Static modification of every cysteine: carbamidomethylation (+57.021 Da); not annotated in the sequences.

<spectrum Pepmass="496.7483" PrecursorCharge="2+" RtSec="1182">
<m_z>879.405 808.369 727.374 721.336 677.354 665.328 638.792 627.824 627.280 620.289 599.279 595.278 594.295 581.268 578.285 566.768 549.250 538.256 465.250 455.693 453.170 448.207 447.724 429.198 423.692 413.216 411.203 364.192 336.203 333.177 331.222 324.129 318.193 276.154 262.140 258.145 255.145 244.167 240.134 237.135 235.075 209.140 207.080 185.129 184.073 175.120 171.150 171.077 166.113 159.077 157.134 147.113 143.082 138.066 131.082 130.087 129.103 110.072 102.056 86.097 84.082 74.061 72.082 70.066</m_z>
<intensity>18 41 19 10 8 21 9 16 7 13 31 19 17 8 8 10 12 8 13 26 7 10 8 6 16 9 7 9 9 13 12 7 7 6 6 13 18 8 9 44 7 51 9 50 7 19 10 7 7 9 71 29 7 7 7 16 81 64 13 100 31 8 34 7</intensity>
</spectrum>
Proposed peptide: IASTATDADK
Estimated confidence: 0.99
Could also be: none
Modified residues: none
Calculated mass: 991.4822 Da
Mass error: -0.2 ppm
Matched intensity: 44%
Backbone bonds with an ion: 9 of 9
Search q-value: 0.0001
Protein's organism: Ectocarpus siliculosus
Observed mass: 991.482 Da
Order not shown by the fragments: none
Interpreted peaks: 74.061 imm. T | 84.082 imm. K-NH3 | 86.097 imm. L/I | 129.103 y1-H2O | 130.087 y1-NH3 | 147.113 y1 | 157.134 a2 | 185.129 b2 | 244.167 a3 | 262.140 y2 | 333.177 y3 | 448.207 y4 | 549.250 y5 | 620.289 y6 | 721.336 y7 | 808.369 y8 | 879.405 y9
Probably co-isolated: HVVEEAVKGEHEK, charge 3, m/z 497.59; its peaks: 237.135 b2 | 276.154 y2 | 336.203 b3 | 413.216 y3 | 599.279 y5 | 665.328 b6 | 727.374 y6

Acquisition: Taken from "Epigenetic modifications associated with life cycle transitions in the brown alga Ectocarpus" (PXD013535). The sample analysed here came from Ectocarpus siliculosus. Conditions of this sample: strain: Ec32; material: histones from isolated nuclei; extract: acid-extracted histones, SDS-PAGE gel band, protease digest. Enzyme: trypsin. Precursors were fragmented using HCD; instrument: Q Exactive HF-X.